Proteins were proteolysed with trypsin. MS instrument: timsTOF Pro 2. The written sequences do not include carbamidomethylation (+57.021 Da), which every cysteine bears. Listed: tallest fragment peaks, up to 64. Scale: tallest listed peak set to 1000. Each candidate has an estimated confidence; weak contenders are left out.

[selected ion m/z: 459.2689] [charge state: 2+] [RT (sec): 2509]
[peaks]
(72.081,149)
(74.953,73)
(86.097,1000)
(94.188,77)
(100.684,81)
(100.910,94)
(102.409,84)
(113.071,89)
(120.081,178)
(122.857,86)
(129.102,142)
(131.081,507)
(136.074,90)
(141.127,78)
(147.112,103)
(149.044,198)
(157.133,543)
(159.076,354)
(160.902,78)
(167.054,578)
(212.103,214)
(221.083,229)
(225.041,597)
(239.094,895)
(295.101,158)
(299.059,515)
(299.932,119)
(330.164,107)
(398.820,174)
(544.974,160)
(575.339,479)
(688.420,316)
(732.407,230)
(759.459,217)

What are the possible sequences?
* ASALSELVK 0.98

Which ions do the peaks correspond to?
147.112,y1
575.339,y5
688.420,y6
759.459,y7
159.076,b2
129.102,y1-18
212.103,b3-18
131.081,a2
330.164,LSE internal
72.081,imm. V
86.097,imm. L/I

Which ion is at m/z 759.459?
The m/z 759.459 peak is y7, meaning the last 7 residues (ALSELVK), charge 1+.

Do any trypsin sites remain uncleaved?
Zero missed sites.